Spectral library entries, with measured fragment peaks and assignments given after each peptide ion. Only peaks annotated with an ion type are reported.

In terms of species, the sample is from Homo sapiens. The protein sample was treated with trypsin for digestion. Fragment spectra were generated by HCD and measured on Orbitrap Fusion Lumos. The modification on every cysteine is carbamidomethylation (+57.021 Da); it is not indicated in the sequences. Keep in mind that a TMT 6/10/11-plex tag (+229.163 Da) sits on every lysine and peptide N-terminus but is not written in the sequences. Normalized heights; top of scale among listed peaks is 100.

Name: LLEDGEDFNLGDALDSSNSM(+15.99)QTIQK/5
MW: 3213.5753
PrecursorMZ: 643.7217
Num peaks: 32
120.080 40 F immonium
187.071 7 int GE
200.139 7 int NL-28
228.134 4 int NL
230.170 18 tag ion
244.092 5 int GDA
244.159 4 y2-17^2
262.118 9 int FN
284.087 4 int EDG-18
286.140 6 int LGD
302.098 7 int EDG
343.254 14 b1
357.179 4 int LGDA
376.276 60 y1
377.146 8 int DFN
456.338 26 b2
486.322 6 y2-18
487.309 20 y2-17
504.335 100 y2
557.388 4 a3
585.382 31 b3
617.418 28 y3
700.409 28 b4
718.467 26 y4
757.429 24 b5
829.503 7 y5-17
846.525 9 y5
886.471 18 b6
983.485 11 b7-18
1001.498 49 b7
1148.561 10 b8
1262.607 12 b9
Assignment confidence: 99%

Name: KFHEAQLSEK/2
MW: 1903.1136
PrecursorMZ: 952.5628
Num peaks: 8
230.171 100 tag ion
376.277 38 y1
587.428 35 b1
600.354 20 b6^2
904.531 25 y6
943.558 44 precursor-18^2
1000.600 37 b4
1071.637 16 b5
Assignment confidence: 99%

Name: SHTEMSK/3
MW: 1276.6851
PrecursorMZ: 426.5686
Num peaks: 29
110.071 26 H immonium
203.103 9 int TE-28
227.634 41 b2^2
230.170 71 tag ion
231.098 6 int TE
269.153 68 b3-18^2
278.158 35 b3^2
289.208 8 a1
317.203 34 b1
333.675 24 b4-18^2
342.680 13 b4^2
376.276 49 y1
399.196 3 b5-18^2
420.566 3 precursor-18^3
436.250 8 b2-18
445.297 5 y2-18
454.262 62 b2
463.308 100 y2
527.314 3 a3
537.297 8 b3-18
555.310 8 b3
576.341 3 y3-18
594.348 62 y3
656.355 4 a4
666.338 4 b4-18
684.351 7 b4
705.380 12 y4-18
723.390 20 y4
824.438 4 y5
Assignment confidence: 99%

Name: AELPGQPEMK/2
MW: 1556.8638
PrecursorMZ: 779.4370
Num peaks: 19
230.171 80 tag ion
273.211 14 a1
283.142 10 int PGQ
301.208 27 b1
376.278 28 y1
402.260 26 a2
430.253 100 b2
507.318 22 y2
515.343 24 a3
543.339 59 b3
697.408 8 b5
733.417 76 y4
770.446 10 precursor-18^2
797.479 14 a6
825.475 25 b6
901.488 6 y6-17
1015.552 80 y7
1051.575 8 b8
1128.643 7 y8
Assignment confidence: 99%

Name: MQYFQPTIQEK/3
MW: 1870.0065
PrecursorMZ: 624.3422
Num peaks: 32
120.081 49 F immonium
136.076 20 Y immonium
171.113 9 int PT-28
181.097 13 int PT-18
187.144 5 int TI-28
199.108 9 int PT
215.139 4 int TI
230.170 42 tag ion
242.149 4 int IQ
276.135 4 int FQ
308.188 10 y3-18^2
361.212 12 b1
376.277 57 y1
461.273 4 a2
472.786 8 y6^2
487.310 6 y2-18
489.270 55 b2
505.319 44 y2
615.366 8 y3-18
616.353 23 y3-17
633.378 67 y3
652.333 100 b3
746.461 30 y4
771.407 14 a4
799.402 55 b4
847.506 10 y5
899.466 18 a5
927.461 65 b5
944.559 38 y6
1107.550 8 b7-18
1108.537 5 b7-17
1125.561 6 b7
Assignment confidence: 99%